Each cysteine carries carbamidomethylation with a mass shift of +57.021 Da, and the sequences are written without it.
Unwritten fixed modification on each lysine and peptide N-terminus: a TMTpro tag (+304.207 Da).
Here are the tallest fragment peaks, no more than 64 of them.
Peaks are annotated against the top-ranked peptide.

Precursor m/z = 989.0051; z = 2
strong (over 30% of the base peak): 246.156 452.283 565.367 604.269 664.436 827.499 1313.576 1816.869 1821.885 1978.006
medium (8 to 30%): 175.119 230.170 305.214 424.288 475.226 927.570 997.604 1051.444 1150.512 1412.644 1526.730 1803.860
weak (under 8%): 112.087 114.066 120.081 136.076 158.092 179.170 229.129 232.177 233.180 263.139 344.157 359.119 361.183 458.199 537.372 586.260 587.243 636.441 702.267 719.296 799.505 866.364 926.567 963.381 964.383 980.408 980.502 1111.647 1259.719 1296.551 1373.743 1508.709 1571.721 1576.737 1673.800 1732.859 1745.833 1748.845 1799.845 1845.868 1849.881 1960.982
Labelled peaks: y1 (175.119), y2 (246.156), y3 (361.183), y4 (475.226), y5 (604.269), y6 (719.296), y7 (866.364), y8 (980.408), y9 (1051.444), y10 (1150.512), y11 (1313.576), y12 (1412.644), b1 (452.283), b2 (565.367), b3 (664.436), b4 (827.499), b5 (926.567), b6 (997.604), b7 (1111.647), b9 (1373.743), y1-NH3 (158.092), y2-NH3 (229.129), y3-NH3 (344.157), y4-NH3 (458.199), y5-H2O (586.260), y5-NH3 (587.243), y6-NH3 (702.267), y8-NH3 (963.381), y11-NH3 (1296.551), y13-NH3 (1508.709), a1 (424.288), a2 (537.372), a3 (636.441), a4 (799.505), int(VY) (263.139), int(DEN) (359.119), immonium R-NH3 (112.087), immonium F (120.081), immonium Y (136.076), tag ion (305.214), b5 iso1 (927.570)
Peptide: FLVYVANFDENDAR
Confidence: 99%
Elemental formula: C84[13C]7H134N20[15N]2O27
Calculated monoisotopic mass: 1975.9964 Da
Intensity explained: 63%
Cleavages seen: 13 of 13
From protein: Rab GDP dissociation inhibitor (GDI2, A0A9F3QTF2)
Neutral mass: 1975.996 Da
Order taken from the database: none

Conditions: Species of origin: Python bivittatus. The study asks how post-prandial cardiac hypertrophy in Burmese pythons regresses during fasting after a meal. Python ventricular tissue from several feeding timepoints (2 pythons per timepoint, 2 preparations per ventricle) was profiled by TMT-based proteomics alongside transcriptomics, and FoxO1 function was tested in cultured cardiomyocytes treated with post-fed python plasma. The sample: material: heart ventricle tissue; mixed: pooled feeding timepoints (TMT multiplex). Protein cleavage by trypsin. Acquired on Q Exactive HF-X. Fragment m/z values are singly charged equivalents where a charge could be assigned, and as recorded otherwise.